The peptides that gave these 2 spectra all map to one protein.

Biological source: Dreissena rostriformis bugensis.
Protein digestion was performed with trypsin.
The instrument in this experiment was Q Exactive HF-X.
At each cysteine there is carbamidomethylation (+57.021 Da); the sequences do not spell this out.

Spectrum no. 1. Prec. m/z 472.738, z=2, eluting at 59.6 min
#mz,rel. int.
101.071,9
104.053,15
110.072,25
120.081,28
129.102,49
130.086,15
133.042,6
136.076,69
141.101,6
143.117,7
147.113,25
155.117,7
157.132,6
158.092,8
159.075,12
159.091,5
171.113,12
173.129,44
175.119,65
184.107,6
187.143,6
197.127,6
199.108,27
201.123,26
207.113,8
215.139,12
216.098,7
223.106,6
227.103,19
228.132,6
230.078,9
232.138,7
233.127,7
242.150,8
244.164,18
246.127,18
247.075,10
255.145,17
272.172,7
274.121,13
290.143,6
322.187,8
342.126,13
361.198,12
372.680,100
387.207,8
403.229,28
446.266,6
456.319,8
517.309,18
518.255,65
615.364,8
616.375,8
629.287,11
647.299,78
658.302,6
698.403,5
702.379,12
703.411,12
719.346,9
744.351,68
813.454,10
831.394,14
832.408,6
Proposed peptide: LSPEDIDR
Conf.: almost certain, 99%
Other candidates: -
Ions assigned:
158.09	y1-17
173.13	a2
175.12	y1
199.11	internal-PE-28
201.12	b2
227.10	internal-PE
290.14	y2
342.13	internal-PED
372.68	y6(2+)
403.23	y3
518.26	y4
629.29	y5-18
647.30	y5
744.35	y6

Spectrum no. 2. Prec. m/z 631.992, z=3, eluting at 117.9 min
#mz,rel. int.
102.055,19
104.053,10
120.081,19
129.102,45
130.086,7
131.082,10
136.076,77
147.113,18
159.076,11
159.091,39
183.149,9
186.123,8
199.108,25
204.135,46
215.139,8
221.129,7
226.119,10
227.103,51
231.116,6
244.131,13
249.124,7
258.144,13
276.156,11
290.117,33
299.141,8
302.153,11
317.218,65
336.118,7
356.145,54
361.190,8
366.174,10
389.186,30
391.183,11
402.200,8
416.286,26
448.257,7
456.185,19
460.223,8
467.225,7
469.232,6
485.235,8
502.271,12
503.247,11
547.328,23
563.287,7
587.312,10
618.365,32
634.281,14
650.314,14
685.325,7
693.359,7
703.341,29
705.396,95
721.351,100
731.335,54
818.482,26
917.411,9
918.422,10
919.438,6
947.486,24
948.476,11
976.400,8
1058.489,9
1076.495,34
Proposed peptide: GTDKTFAPEEISAMVLGK
Conf.: almost certain, 99%
Other candidates: -
Ions assigned:
102.06	Imm-E
104.05	Imm-M
120.08	Imm-F
129.10	y1-18
130.09	y1-17
131.08	a2
147.11	y1
159.08	b2
186.12	y2-18
199.11	internal-PE-28
204.14	y2
221.13	internal-TF-28
227.10	internal-PE
231.12	internal-MV
244.13	internal-DK
249.12	internal-TF
290.12	internal-SAM
302.15	internal-AMV
317.22	y3
356.15	internal-PEE
389.19	internal-SAMV
402.20	b4
416.29	y4
448.26	internal-KTFA
469.23	internal-PEEI
485.24	b5-18
503.25	b5
547.33	y5
587.31	y11(2+)
618.37	y6
650.31	b6
693.36	a7
703.34	b7-18
705.40	y7
721.35	b7
731.34	b14-17(2+)
818.48	y8
947.49	precursor(2+)
1076.50	b10

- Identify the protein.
  Uncharacterized protein (DPMN_156142, A0A9D4FP92, Dreissena polymorpha).

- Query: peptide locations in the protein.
  GTDKTFAPEEISAMVLGK (195-212), LSPEDIDR (593-600).

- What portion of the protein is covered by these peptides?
  That is 26 of 716 residues, so 4%.